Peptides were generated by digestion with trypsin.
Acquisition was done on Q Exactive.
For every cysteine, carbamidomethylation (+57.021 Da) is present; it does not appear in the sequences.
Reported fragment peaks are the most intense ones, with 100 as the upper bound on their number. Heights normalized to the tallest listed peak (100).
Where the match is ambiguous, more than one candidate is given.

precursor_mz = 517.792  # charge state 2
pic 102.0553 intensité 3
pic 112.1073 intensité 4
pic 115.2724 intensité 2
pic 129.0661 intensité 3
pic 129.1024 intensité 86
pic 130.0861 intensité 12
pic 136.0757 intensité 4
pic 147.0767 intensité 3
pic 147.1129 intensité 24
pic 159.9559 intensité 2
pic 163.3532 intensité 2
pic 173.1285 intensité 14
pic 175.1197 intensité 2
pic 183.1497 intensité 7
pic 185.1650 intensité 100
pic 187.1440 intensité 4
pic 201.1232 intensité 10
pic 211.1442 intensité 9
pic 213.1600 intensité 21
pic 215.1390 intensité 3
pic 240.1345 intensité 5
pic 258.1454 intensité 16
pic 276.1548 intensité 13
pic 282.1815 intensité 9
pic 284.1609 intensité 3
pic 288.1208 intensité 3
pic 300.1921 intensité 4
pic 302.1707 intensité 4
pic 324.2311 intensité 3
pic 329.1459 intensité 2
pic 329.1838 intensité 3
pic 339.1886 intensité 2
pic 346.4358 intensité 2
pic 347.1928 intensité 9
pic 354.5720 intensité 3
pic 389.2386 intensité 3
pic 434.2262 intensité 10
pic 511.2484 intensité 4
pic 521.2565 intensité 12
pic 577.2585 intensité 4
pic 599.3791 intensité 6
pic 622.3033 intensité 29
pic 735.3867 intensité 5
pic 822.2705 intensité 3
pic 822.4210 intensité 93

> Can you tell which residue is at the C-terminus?
K (lysine).

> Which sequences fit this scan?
{"VISLTSSAEK": "99%"}

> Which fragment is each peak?
102.0553 = Imm-E, 129.1024 = y1-H2O, 130.0861 = y1-NH3, 147.1129 = y1, 173.1285 = int(IS-CO), 185.1650 = a2, 187.1440 = int(LT-CO), 201.1232 = int(IS), 213.1600 = b2, 215.1390 = int(LT), 258.1454 = y2-H2O, 276.1548 = y2, 282.1815 = b3-H2O, 284.1609 = int(SLT-H2O), 288.1208 = int(SAE), 300.1921 = b3, 302.1707 = int(SLT), 329.1838 = y3-H2O, 347.1928 = y3, 434.2262 = y4, 521.2565 = y5, 622.3033 = y6, 735.3867 = y7, 822.4210 = y8

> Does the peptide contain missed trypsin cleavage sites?
Zero.

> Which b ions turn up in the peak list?
b2 and b3.

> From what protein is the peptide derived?
TPR protein (TPE_2116, S5ZW78, Treponema pedis), residues 214 to 223.

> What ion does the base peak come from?
Peak m/z 185.1650 -> a2: the first 2 residues (VI), charge 1+, minus CO.